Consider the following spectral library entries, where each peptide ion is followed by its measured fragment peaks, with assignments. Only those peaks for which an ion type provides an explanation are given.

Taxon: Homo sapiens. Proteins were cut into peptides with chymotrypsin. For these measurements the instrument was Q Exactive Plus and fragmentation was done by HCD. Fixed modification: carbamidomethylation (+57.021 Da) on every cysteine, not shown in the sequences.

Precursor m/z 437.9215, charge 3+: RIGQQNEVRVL
101.071 29 imm(Q)
102.055 21 imm(E)
112.087 12 imm(R-NH3)
132.102 24 y1
186.087 18 int. GQ
228.139 15 b4²⁺
231.171 7 y2
242.199 15 a2
256.177 10 int. VR
270.192 57 b2
327.214 51 b3
387.272 81 y3
427.279 21 a4
455.272 89 b4
486.340 100 y4
532.783 17 b9-NH3²⁺
541.299 9 b9²⁺
555.335 13 a5
566.303 10 b5-NH3
583.330 37 b5
597.375 13 y5-H2O
615.384 49 y5
697.375 14 b6
712.397 19 y6-NH3
729.427 52 y6
840.453 8 y7-NH3
ID confidence: 0.99

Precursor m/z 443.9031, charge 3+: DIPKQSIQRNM
101.071 6 imm(Q)
104.053 4 imm(M)
201.123 100 a2
229.118 9 b2
354.214 9 int. PKQ
420.200 4 y3
441.246 7 int. PKQS
502.769 12 y8²⁺
542.782 5 y9-NH3²⁺
548.258 22 y4
551.294 37 y9²⁺
661.341 6 y5
748.376 17 y6
859.406 6 y7-NH3
876.434 28 y7
ID confidence: 0.99

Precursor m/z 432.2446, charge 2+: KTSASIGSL
132.102 100 y1
201.123 23 y2-H2O
212.138 8 b2-H2O
219.134 47 y2
258.145 45 y3-H2O
276.155 9 y3
347.155 6 int. TSAS
371.229 5 y4-H2O
457.240 15 b5-H2O
475.250 24 b5
560.344 9 a6
570.326 11 b6-H2O
588.335 22 b6
627.345 13 b7-H2O
645.357 29 b7
714.380 18 b8-H2O
732.388 24 b8
ID confidence: 0.99

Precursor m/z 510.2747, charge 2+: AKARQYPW
101.071 2 imm(Q)
136.076 14 imm(Y)
159.091 7 imm(W)
183.113 2 b2-NH3
200.139 8 b2
205.097 12 y1
302.149 100 y2
359.703 10 b6²⁺
399.717 2 b7-NH3²⁺
408.229 19 b7²⁺
427.278 4 b4
465.211 3 y3
466.237 2 y7-NH3²⁺
474.756 12 y7²⁺
501.269 3 parent-H2O²⁺
519.267 6 int. ARQY
527.340 2 a5
538.310 2 b5-NH3
555.337 11 b5
690.404 45 a6
701.374 6 b6-NH3
718.399 68 b6
749.370 5 y5
820.408 49 y6
948.496 2 y7
ID confidence: 0.99

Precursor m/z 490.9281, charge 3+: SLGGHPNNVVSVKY
110.071 18 imm(H)
136.076 5 imm(Y)
173.128 100 a2
182.081 4 y1
183.113 1 b2-H2O
201.123 11 b2
228.169 5 int. VK
252.109 15 int. GGH
293.148 3 y2-NH3
310.176 19 y2
326.146 3 int. PNN
409.246 2 y3
424.230 2 a5
425.216 5 int. PNNV
452.224 3 b5
496.277 8 y4
510.280 1 y9²⁺
524.282 3 int. PNNVV
578.811 2 y10²⁺
595.346 6 y5
635.830 9 y12²⁺
692.371 3 y13²⁺
777.363 10 b8
876.436 3 b9
1019.553 9 y9
ID confidence: 0.99